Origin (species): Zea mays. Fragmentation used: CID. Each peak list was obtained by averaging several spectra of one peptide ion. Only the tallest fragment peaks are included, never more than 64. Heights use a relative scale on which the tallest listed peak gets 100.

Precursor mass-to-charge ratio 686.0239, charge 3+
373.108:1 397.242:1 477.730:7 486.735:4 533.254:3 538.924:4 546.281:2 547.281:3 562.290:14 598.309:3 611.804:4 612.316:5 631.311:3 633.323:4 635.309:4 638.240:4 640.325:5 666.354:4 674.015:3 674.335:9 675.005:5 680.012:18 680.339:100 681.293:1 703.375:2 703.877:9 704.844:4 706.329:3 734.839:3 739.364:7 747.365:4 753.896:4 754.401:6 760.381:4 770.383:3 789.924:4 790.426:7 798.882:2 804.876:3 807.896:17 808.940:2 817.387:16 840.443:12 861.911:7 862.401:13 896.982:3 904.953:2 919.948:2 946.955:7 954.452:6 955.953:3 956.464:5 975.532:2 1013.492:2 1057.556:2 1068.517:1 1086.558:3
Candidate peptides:
#1 QSLLHAHTTLHGVDDNIGK [probable, 90%]
Calculated mass: 2055.0498 Da
Fragment annotation: 680.339: prec-NH3 3+; 680.012: prec-H2O 3+; 807.896: y15 2+; 817.387: y8; 562.290: b5-NH3; 862.401: b16-NH3 2+ isotope; 739.364: y14 2+; 946.955: b18-NH3 2+; 477.730: y9 2+; 861.911: b16-NH3 2+; 954.452: y9; 612.316: b11-NH3 2+ isotope; 640.325: b12-NH3 2+; 956.464: y18-NH3 2+ isotope; 486.735: b9-NH3 2+; 760.381: y7; 633.323: b6-NH3; 635.309: y12 2+; 611.804: b11-NH3 2+; 747.365: b14-NH3 2+; 955.953: y18-NH3 2+; 804.876: b15-NH3 2+; 770.383: b7-NH3; 546.281: y5; 798.882: y15-H2O 2+